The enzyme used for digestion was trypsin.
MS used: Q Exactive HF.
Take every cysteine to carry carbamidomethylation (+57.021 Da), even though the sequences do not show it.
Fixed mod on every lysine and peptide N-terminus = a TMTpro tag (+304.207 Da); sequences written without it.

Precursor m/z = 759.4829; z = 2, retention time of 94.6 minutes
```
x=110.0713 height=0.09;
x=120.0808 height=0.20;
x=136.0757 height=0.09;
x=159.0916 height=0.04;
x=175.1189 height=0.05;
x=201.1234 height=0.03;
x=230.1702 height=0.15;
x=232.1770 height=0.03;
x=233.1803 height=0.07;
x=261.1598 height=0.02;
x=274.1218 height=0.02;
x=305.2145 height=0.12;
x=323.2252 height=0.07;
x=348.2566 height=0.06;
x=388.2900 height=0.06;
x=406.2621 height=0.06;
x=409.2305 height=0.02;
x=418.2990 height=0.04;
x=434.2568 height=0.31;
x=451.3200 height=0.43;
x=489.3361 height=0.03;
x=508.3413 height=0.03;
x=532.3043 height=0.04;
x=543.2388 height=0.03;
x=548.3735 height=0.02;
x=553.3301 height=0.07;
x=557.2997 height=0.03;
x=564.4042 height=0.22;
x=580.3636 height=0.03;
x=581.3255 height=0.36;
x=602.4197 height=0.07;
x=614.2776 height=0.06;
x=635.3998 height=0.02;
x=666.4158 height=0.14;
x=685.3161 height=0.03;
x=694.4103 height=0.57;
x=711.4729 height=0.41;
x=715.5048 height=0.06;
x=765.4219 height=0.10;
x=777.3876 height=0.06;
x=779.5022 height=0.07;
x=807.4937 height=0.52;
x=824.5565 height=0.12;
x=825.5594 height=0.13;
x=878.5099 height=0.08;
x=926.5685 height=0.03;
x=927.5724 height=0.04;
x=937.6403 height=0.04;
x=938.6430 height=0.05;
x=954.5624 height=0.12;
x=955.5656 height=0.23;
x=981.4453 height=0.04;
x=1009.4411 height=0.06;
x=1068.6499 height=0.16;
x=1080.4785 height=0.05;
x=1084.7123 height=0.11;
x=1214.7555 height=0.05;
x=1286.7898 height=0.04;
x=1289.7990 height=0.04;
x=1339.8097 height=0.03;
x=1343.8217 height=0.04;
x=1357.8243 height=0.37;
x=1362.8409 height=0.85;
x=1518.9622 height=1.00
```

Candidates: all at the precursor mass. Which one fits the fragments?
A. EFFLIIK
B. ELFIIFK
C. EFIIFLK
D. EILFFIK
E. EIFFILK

Choose C, EFIIFLK.

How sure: very high, 99%
Ions assigned:
120.0808  Imm-F
261.1598  int(FI)
305.2145  intact tag
406.2621  a1
434.2568  b1
451.3200  y1
553.3301  a2
564.4042  y2
581.3255  b2
666.4158  a3
694.4103  b3
711.4729  y3
779.5022  a4
807.4937  b4
824.5565  y4
926.5685  a5
937.6403  y5
954.5624  b5
1084.7123  y6